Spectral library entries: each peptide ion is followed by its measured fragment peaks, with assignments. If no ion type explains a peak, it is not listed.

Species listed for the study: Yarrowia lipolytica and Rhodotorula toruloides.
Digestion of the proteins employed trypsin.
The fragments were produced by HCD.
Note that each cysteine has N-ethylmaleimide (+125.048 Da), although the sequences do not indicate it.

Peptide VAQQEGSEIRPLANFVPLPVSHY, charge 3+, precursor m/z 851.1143
120.080: 7 (imm F); 143.117: 8 (a2); 171.112: 8 (b2); 200.102: 5 (internal AQ); 211.144: 5 (internal PL);
225.098: 5 (internal SH); 257.123: 5 (internal QQ); 299.171: 14 (b3); 319.141: 8 (y2); 406.173: 10 (y3);
406.717: 6 (y7++); 427.228: 7 (b4); 556.271: 12 (b5); 602.293: 34 (y5); 747.388: 10 (b14++);
794.416: 10 (y7-H2O); 805.445: 16 (y14++); 812.429: 100 (y7); 820.924: 22 (b15++); 845.427: 5 (parent-NH3+++);
861.980: 8 (y15++); 870.463: 12 (b16++); 911.507: 11 (y8); 926.510: 13 (y16++); 970.022: 15 (y17++);
998.537: 89 (y18++); 1054.052: 5 (y19-H2O++); 1063.056: 68 (y19++); 1098.545: 6 (b10); 1118.074: 7 (y20-H2O++);
1118.570: 25 (y20-NH3++); 1127.086: 62 (y20++); 1172.609: 6 (y10); 1182.594: 14 (y21-NH3++); 1191.121: 11 (y21++);
1226.617: 5 (y22++); 1739.913: 5 (b16)
Confidence in the match: very high, 99%